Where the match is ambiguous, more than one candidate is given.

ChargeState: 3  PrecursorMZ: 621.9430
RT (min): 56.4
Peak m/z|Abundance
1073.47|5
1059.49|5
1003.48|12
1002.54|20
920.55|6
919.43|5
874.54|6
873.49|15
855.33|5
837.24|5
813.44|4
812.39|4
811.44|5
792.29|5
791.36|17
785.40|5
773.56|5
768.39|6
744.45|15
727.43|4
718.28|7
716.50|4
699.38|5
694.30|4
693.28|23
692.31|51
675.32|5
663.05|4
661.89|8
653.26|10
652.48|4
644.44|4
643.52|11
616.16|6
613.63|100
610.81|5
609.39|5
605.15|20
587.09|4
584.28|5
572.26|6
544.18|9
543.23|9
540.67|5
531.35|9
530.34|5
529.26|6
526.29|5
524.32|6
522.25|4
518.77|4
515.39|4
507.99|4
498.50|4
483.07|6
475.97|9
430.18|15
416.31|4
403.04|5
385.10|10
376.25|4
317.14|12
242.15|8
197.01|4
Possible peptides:
* SNDLLQNC[Carbamidomethyl]QVSEEDGR (0.99)
Share of listed intensity explained: 33%; Bonds covered: 8 of 15; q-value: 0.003; Order not shown by the fragments: S1-D3, Q6-N7, E12-R16
Fragment ions: 692.31 -> y6, 693.28 -> y6+i, 605.15 -> y5, 791.36 -> y7, 430.18 -> b4, 317.14 -> b3, 653.26 -> b6-H2O or y11-NH3^2, 543.23 -> b5, 531.35 -> y9-H2O^2, 768.39 -> b7-NH3, 792.29 -> y7+i, 919.43 -> y8, 785.40 -> b7, 526.29 -> b5-NH3, 1073.47 -> b9

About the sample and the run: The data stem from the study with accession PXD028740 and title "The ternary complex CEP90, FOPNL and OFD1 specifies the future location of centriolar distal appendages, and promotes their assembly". Species: Homo sapiens. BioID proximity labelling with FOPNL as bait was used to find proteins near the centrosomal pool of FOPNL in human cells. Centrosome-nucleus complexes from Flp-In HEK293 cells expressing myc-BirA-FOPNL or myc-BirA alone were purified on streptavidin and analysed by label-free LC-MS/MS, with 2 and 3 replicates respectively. Experimental condition: strain: HEK293 Flp-In T-REx; material: centrosome-nucleus complexes; extract: streptavidin pull-down (BioID). The protease used was trypsin. The fragmentation method was CID, and the measurements were made on Orbitrap Fusion. Fragment tolerance: 0.5 m/z.